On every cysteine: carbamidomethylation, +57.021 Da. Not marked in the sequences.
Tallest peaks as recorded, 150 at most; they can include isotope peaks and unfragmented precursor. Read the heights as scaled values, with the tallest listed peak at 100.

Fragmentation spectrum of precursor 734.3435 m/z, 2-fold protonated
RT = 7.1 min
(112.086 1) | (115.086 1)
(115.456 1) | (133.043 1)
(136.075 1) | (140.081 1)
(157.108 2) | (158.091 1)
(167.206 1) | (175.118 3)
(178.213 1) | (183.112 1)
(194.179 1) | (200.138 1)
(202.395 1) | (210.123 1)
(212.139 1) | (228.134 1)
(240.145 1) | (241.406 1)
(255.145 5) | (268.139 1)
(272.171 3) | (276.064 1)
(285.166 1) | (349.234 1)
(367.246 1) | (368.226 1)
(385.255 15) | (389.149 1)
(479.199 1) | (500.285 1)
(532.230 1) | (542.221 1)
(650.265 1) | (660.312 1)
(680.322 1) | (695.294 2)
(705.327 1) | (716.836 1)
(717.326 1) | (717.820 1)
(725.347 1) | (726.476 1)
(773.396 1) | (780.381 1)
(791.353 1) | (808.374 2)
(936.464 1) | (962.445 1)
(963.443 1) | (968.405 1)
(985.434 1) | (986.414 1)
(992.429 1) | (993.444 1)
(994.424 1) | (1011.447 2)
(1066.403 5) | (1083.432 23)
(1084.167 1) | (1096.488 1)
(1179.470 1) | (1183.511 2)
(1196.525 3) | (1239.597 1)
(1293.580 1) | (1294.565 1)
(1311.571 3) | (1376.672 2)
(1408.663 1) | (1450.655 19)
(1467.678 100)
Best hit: RQSCYLCDLPR, probability 99%
Modifications: only the fixed ones
Matched intensity: 82%
Bond coverage: 10 of 10
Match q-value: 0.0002
Measured neutral mass: 1466.672 Da
Order not shown by the fragments: none
Fragment assignments: 112.09 [immonium R-NH3], 133.04 [immonium C(cam)], 136.08 [immonium Y], 157.11 [y1-H2O], 158.09 [y1-NH3], 175.12 [y1], 255.15 [y2-NH3], 268.14 [b2-NH3], 272.17 [y2], 285.17 [b2], 367.25 [y3-H2O], 368.23 [y3-NH3], 385.26 [y3], 389.15 [int. LCD], 500.29 [y4], 532.23 [b4], 542.22 [b8++], 660.31 [y5], 695.29 [b5], 773.40 [y6], 780.38 [a6], 791.35 [b6-NH3], 808.37 [b6], 936.46 [y7], 968.41 [b7], 1066.40 [b8-NH3], 1083.43 [b8], 1096.49 [y8], 1183.51 [y9], 1196.53 [b9], 1293.58 [b10], 1311.57 [y10], 1467.68 [precursor]

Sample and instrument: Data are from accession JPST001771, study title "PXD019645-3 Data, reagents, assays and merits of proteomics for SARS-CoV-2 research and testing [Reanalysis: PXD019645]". Sample details: material: cells. Protease: trypsin. Acquired on Orbitrap Fusion Lumos.